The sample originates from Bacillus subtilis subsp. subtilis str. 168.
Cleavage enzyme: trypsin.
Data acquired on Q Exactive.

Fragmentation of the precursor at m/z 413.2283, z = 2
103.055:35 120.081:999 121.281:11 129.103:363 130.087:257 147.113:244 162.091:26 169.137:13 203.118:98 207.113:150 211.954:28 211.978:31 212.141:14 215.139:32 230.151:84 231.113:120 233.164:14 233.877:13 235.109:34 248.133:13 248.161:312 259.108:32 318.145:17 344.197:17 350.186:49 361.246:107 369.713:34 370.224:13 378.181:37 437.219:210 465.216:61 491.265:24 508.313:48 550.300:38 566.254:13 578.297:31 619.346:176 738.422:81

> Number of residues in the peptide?
Residue count: 7.

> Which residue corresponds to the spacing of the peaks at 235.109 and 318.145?
Spacing 83.036 -> threonine (T) with dehydration, residue mass 83.037.

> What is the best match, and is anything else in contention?
- SFT(-18.01)FITK (fairly confident, 90%)

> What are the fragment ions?
147.11 y1+; 248.16 y2+; 361.25 y3+; 508.31 y4+; 738.42 y6+; 369.71 y6++; 235.11 b2+; 318.15 b3+; 465.22 b4+; 578.30 b5+; 129.10 y1-H2O+; 130.09 y1-NH3+; 230.15 y2-H2O+; 207.11 a2+; 437.22 a4+; 550.30 a5+; 203.12 FT(-18.01)-CO internal; 215.14 IT internal; 231.11 FT(-18.01) internal; 344.20 T(-18.01)FI internal; 378.18 FT(-18.01)F internal; 491.27 FT(-18.01)FI internal; 120.08 immonium F

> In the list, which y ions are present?
y1, y2, y3, y4 and y6.